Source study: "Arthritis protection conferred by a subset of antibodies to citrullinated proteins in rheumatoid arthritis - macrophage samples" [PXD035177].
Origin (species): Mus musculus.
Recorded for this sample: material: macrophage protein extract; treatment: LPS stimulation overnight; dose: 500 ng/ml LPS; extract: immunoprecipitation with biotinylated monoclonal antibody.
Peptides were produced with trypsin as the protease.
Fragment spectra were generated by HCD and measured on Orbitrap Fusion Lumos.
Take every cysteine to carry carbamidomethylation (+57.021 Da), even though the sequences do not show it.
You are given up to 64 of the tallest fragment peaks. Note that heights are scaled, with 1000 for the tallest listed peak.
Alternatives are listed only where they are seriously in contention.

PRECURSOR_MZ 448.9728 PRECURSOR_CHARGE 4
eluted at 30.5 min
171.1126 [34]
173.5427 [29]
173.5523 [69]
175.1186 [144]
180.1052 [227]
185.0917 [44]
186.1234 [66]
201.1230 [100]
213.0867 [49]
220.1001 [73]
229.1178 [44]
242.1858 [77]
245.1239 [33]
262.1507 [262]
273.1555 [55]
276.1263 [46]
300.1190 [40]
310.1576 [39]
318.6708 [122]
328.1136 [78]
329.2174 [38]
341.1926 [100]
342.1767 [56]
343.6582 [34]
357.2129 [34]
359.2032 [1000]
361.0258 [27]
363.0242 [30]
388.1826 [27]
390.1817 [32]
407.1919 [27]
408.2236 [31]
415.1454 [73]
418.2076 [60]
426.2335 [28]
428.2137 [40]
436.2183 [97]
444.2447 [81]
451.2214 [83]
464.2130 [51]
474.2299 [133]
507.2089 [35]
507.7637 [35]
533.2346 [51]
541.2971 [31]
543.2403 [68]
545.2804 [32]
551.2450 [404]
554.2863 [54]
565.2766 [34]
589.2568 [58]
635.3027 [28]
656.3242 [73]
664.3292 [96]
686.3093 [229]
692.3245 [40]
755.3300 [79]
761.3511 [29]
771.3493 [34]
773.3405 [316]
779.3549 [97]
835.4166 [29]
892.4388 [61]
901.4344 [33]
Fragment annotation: 175.1186 y1+, 262.1507 y2+, 359.2032 y3+, 180.1052 y3++, 474.2299 y4+, 589.2568 y5+, 686.3093 y6+, 343.6582 y6++, 773.3405 y7+, 901.4344 y8+, 451.2214 y8++, 507.7637 y9++, 565.2766 y10++, 273.1555 b3+, 436.2183 b4+, 551.2450 b5+, 276.1263 b5++, 664.3292 b6+, 779.3549 b7+, 390.1817 b7++, 892.4388 b8+, 554.2863 b10++, 245.1239 y2-NH3+, 341.1926 y3-H2O+, 342.1767 y3-NH3+, 755.3300 y7-H2O+, 418.2076 b4-H2O+, 533.2346 b5-H2O+, 761.3511 b7-H2O+, 545.2804 b10-H2O++, 408.2236 a4+, 185.0917 int. SP, 186.1234 int. GK, 201.1230 int. DL-CO, 213.0867 int. PD, 229.1178 int. DL, 242.1858 int. LK, 300.1190 int. SPD, 328.1136 int. PDD, 329.2174 int. LKS, 357.2129 int. DLK, 407.1919 int. KYD, 415.1454 int. SPDD, 428.2137 int. KSPD, 444.2447 int. DLKS, 464.2130 int. GKYD, 507.2089 int. YDLD
Peptide call: SGKYDLDLKSPDDPSR, 75%
Neutral mass: 1791.862 Da